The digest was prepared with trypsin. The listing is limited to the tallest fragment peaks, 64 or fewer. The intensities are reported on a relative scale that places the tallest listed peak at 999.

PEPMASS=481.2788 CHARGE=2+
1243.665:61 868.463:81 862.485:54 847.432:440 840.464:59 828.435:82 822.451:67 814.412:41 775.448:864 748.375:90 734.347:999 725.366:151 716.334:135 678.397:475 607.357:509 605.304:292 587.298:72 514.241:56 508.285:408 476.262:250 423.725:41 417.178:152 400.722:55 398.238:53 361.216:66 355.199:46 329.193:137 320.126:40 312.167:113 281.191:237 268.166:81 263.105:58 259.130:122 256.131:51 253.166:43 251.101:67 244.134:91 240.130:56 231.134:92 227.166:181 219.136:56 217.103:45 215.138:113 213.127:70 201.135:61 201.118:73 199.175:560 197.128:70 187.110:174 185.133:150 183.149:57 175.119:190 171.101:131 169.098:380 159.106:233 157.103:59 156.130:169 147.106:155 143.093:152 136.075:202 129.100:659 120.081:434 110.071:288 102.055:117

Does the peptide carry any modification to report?
Modifications to report: none.

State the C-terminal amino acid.
Residue: arginine (R).

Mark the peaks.
175.119 → y1+ +R
361.216 → y3+ +VS
508.285 → y4+ +F
607.357 → y5+ +V
678.397 → y6+ +A
775.448 → y7+ +P
862.485 → y8+ +S
187.110 → b2+ +VS
355.199 → b4+ +PA
169.098 → b2-H2O+
256.131 → SPA internal
268.166 → PAV internal
120.081 → imm F

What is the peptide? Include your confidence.
VSPAVFVSR [0.99]

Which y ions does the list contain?
y1, y3, y4, y5, y6, y7 and y8.

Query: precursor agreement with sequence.
The calculated m/z is 481.2769, so the error is +3.9 ppm.